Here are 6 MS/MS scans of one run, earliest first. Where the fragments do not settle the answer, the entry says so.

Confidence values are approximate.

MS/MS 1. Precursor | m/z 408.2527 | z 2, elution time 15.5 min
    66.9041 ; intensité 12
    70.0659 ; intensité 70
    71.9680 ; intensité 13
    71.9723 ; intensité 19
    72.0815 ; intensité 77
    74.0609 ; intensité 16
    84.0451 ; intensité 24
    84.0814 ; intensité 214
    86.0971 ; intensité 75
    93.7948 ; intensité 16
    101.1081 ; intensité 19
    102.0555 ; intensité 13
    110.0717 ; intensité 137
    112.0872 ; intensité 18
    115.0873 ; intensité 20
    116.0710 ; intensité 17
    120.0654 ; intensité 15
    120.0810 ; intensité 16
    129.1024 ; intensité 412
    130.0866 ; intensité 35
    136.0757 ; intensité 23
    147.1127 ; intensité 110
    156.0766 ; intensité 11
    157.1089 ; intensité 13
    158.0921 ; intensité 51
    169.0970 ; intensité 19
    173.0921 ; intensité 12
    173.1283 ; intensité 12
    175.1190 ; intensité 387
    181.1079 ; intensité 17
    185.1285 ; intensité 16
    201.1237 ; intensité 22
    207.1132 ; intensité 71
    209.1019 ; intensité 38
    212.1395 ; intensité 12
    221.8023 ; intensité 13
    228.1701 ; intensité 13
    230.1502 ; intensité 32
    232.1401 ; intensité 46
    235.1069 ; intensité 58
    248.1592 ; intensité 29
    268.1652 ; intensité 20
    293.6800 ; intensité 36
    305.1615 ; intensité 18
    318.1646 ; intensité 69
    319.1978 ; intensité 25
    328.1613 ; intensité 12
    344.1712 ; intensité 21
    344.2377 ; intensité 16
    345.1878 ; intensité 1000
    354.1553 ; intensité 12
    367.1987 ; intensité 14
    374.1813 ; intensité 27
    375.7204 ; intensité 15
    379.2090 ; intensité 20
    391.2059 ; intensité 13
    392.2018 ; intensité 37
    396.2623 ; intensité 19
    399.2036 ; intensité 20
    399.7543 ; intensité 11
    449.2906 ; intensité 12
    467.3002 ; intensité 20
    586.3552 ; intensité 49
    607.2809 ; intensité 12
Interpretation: KTPAVKAT (confidence 80%)
Peak identities:
ion	m/z
immonium P	70.0659
immonium V	72.0815
immonium T	74.0609
immonium K-NH3	84.0814
a1	101.1081
y1-H2O	102.0555
y1	120.0654
y2-H2O	173.0921
y4-NH3(2+)	201.1237
b2-H2O	212.1395
b2	230.1502
y6(2+)	293.6800
y3	319.1978
y6	586.3552

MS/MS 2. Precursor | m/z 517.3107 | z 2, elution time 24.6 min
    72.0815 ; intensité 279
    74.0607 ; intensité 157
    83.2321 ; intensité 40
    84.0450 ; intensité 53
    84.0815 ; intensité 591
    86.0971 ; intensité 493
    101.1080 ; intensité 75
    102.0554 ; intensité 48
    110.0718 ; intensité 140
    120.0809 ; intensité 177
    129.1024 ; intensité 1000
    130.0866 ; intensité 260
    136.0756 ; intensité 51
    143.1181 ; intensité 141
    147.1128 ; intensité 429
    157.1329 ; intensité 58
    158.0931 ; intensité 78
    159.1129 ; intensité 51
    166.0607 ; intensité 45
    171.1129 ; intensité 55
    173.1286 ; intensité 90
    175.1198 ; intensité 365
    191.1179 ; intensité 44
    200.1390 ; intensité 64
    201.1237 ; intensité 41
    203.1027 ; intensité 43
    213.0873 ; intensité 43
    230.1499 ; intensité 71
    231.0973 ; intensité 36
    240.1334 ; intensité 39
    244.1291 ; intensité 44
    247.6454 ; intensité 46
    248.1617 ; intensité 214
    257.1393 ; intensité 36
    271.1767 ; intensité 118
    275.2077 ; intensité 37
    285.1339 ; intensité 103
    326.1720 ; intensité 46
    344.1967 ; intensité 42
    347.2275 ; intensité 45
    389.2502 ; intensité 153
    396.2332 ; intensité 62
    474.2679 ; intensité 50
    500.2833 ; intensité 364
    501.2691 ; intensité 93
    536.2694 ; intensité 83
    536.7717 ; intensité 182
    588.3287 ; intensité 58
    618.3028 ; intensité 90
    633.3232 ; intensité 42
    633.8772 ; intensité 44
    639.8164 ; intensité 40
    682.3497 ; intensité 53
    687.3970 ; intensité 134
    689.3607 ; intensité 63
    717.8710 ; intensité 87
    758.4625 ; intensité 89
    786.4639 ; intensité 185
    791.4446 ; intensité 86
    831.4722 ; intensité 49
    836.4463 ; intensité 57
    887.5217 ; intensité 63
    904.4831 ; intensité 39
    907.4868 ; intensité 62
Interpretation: FANRVVVTK (confidence 98%)
Monoisotopic mass: 1032.6080 Da
Peak identities:
ion	m/z
immonium V	72.0815
immonium T	74.0607
immonium K-NH3	84.0815
immonium K	101.1080
immonium F	120.0809
y1-H2O	129.1024
y1-NH3	130.0866
y1	147.1128
a2	191.1179
y2-H2O	230.1499
y2	248.1617
b6(2+)	344.1967
y3	347.2275
b5	588.3287
b6	687.3970
b7	786.4639
b8	887.5217

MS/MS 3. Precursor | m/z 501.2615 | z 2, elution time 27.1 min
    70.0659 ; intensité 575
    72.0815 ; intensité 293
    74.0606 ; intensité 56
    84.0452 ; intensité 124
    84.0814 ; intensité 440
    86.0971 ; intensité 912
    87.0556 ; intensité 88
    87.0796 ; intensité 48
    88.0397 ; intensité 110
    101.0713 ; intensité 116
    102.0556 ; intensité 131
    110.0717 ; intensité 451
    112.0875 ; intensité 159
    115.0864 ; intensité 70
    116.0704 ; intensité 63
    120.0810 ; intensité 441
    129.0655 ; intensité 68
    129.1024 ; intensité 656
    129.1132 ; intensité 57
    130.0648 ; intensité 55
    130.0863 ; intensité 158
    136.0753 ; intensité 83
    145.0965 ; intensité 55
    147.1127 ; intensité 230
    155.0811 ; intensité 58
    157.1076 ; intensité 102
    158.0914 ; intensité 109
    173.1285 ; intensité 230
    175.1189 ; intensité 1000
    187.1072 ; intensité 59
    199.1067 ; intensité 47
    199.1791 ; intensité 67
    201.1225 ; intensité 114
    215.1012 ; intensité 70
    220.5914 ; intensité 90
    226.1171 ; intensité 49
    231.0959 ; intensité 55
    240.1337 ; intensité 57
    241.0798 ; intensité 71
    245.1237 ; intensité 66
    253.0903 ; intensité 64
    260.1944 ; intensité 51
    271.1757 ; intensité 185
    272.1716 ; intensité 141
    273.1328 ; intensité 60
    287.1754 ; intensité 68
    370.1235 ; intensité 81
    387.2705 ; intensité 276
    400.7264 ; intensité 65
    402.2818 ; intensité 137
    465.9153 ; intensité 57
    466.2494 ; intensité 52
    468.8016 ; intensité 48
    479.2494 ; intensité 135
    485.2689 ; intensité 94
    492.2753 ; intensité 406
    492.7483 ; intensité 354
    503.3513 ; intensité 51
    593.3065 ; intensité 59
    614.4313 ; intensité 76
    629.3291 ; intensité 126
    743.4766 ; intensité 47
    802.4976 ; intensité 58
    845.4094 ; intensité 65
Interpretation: RTTSFFSR (confidence 90%)
Monoisotopic mass: 1000.5090 Da
Peak identities:
ion	m/z
immonium T	74.0606
immonium R-NH3	112.0875
immonium F	120.0810
a1	129.1132
y1-H2O	157.1076
y1-NH3	158.0914
y1	175.1189
y2-NH3	245.1237
precursor-NH3(2+)	492.7483
b5	593.3065
y7	845.4094

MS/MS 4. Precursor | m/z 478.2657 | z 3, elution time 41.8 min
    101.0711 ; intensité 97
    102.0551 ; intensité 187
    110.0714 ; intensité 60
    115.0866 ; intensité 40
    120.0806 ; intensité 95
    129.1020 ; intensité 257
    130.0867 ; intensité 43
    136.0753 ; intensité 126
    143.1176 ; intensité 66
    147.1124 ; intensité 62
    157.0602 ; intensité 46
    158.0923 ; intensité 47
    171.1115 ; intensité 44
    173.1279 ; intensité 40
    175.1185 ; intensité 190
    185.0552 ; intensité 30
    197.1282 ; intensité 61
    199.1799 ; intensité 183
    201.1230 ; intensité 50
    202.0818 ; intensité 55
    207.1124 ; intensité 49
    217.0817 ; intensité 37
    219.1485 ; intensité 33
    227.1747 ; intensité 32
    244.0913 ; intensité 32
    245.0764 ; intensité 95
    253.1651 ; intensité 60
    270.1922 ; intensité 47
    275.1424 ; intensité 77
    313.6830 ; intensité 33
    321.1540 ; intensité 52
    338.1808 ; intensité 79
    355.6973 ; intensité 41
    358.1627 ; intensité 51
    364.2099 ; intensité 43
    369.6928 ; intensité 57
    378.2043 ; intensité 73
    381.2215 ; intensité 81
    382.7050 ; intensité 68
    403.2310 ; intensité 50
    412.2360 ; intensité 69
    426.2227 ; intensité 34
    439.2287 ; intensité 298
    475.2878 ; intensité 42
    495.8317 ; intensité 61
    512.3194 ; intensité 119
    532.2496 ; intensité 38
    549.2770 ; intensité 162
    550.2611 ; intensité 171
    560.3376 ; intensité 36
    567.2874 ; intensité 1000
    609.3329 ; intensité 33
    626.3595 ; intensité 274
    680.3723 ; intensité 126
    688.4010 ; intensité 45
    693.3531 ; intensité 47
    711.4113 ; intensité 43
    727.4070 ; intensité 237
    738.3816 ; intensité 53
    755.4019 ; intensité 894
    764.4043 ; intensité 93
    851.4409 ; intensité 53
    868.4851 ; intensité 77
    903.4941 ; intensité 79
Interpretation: SNSLKPLSMSQLK (confidence 90%)
Monoisotopic mass: 1431.7755 Da
Peak identities:
ion	m/z
immonium Q	101.0711
y1-H2O	129.1020
y1-NH3	130.0867
y1	147.1124
b2-NH3	185.0552
b2	202.0818
y6-H2O(2+)	338.1808
y4	475.2878
b6-H2O	609.3329
y6	693.3531
y8	903.4941

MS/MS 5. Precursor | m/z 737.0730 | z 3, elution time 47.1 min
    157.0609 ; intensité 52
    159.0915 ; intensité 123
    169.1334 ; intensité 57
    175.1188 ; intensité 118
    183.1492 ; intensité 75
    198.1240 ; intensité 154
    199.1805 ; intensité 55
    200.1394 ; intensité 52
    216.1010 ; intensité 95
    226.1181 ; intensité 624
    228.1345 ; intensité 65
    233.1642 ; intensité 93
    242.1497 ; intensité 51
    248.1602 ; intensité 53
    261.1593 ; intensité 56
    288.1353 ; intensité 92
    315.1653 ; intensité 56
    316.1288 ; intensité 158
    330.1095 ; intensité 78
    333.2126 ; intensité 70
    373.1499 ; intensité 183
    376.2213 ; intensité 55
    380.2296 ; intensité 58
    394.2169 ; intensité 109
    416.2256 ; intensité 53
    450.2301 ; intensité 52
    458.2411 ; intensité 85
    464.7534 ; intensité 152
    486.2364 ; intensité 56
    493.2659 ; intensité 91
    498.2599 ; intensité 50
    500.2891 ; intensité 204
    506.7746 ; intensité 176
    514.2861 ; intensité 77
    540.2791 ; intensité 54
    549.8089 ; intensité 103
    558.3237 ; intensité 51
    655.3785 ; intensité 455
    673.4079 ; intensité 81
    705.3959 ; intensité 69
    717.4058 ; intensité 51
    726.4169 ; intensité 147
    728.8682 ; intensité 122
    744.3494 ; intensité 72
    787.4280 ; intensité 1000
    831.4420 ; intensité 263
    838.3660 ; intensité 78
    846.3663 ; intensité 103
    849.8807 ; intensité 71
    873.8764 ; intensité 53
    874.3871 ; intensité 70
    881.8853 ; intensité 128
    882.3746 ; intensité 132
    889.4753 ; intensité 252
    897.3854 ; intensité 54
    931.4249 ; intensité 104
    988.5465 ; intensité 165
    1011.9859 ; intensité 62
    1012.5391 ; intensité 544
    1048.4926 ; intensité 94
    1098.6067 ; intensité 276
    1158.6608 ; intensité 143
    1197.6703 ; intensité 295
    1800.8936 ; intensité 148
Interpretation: ILQGPHANPVAVPQPGASVQTK (confidence 90%)
Monoisotopic mass: 2208.2015 Da
Peak identities:
ion	m/z
a2	199.1805
int(PGA)	226.1181
y2	248.1602
int(SVQ)	315.1653
y3	376.2213
y8(2+)	394.2169
b8(2+)	416.2256
y9(2+)	458.2411
b9(2+)	464.7534
y10-NH3(2+)	498.2599
y10(2+)	506.7746
b10(2+)	514.2861
int(PGASVQ)	540.2791
b11(2+)	549.8089
b7	717.4058
y8	787.4280
b8	831.4420
y10	1012.5391
b11	1098.6067
b12	1197.6703

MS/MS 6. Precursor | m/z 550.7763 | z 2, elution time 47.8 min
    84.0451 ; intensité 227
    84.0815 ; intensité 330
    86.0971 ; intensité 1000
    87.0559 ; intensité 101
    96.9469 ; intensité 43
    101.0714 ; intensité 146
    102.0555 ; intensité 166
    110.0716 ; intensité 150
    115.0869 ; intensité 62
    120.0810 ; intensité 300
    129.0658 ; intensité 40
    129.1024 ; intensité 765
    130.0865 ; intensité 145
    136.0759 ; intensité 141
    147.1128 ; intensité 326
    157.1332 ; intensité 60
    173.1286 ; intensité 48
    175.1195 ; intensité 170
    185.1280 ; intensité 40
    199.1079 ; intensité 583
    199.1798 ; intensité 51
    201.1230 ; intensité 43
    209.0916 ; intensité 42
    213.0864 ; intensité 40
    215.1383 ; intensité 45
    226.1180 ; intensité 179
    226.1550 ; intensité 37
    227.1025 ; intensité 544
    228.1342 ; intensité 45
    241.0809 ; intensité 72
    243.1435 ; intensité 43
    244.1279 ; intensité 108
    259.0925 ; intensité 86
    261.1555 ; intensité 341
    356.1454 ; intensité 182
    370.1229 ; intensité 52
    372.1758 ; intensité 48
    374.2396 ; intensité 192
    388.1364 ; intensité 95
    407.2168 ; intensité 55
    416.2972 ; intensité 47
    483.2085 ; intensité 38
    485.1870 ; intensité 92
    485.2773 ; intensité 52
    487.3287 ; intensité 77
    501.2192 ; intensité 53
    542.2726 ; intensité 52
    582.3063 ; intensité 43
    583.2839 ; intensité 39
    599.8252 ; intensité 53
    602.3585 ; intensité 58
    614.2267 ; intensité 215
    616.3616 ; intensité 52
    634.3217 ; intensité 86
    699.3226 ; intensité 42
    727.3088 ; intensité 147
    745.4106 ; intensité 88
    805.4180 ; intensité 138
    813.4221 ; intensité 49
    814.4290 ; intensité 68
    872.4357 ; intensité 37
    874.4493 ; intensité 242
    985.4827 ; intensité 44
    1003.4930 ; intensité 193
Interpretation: PEEINIEEK (confidence 60%); EPEINIEEK (confidence 15%)
The peaks leave doubt about the order of one residue pair.
Peak identities for the first candidate:
ion	m/z
immonium E-H2O	84.0451
immonium K-NH3	84.0815
immonium L/I	86.0971
immonium N	87.0559
immonium E	102.0555
y1-H2O	129.1024
y1-NH3	130.0865
y1	147.1128
a2	199.1079
b2-H2O	209.0916
b2	227.1025
b3	356.1454
int(EEI)	372.1758
y6	745.4106
y7	874.4493
y8-H2O	985.4827
y8	1003.4930

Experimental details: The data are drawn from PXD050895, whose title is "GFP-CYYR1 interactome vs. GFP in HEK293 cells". Organism: Homo sapiens. The study asks which proteins interact with the previously uncharacterised protein CYYR1. HEK293 cells were transfected with GFP-CYYR1 or GFP alone, and lysates were purified on GFP-Trap resin and compared by label-free quantitative proteomics, with five biological replicates per condition. Sample details: strain: HEK293; material: cell lysate; extract: GFP-Trap affinity pull-down. Proteins were digested with trypsin. MS2 spectra: HCD, acquired on Q Exactive HF-X.